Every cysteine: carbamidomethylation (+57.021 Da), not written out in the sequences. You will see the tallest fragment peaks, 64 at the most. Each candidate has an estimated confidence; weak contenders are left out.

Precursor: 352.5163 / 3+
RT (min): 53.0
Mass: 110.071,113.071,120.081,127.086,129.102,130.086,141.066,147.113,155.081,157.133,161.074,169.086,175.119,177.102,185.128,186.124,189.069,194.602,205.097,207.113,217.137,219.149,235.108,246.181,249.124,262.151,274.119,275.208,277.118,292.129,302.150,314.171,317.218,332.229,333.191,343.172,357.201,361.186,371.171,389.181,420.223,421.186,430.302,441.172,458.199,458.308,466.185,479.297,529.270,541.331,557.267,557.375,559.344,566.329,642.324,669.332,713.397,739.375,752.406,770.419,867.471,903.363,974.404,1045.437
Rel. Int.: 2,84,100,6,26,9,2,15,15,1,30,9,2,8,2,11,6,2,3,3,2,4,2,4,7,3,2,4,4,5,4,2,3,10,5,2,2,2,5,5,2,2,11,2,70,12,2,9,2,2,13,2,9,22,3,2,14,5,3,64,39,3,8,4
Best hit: GMPGFSFGKK [near certain]
Error: +0.1 ppm
Share of listed intensity explained: 59%
Bond coverage: 8 of 9
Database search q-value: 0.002
Precursor neutral mass: 1054.527 Da
Residues whose order the peaks leave open: G1-M2
What each peak is:
m/z 120.081: F immonium
m/z 770.419: y7
m/z 867.471: y8
m/z 161.074: a2
m/z 129.102: y1-H2O
m/z 566.329: y5
m/z 147.113: y1
m/z 155.081: int(PG)
m/z 713.397: y6
m/z 186.124: int(GK)
m/z 332.229: y3
m/z 130.086: y1-NH3
m/z 479.297: y4
m/z 177.102: int(GF-CO)
m/z 189.069: b2
m/z 127.086: int(PG-CO)
m/z 292.129: int(GFS)
m/z 389.181: int(PGFS)
m/z 333.191: int(FGK)
m/z 302.150: int(PGF)
m/z 275.208: y2
m/z 752.406: y7-H2O
m/z 205.097: int(GF)
m/z 207.113: int(FS-CO)
m/z 235.108: int(FS)
m/z 420.223: int(SFGK)
m/z 357.201: y6 2+
m/z 274.119: int(GFS-H2O)

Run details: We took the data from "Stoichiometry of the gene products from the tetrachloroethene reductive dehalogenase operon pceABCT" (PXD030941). Peptides were generated by digestion with trypsin. For these measurements the instrument was Orbitrap Exploris 480.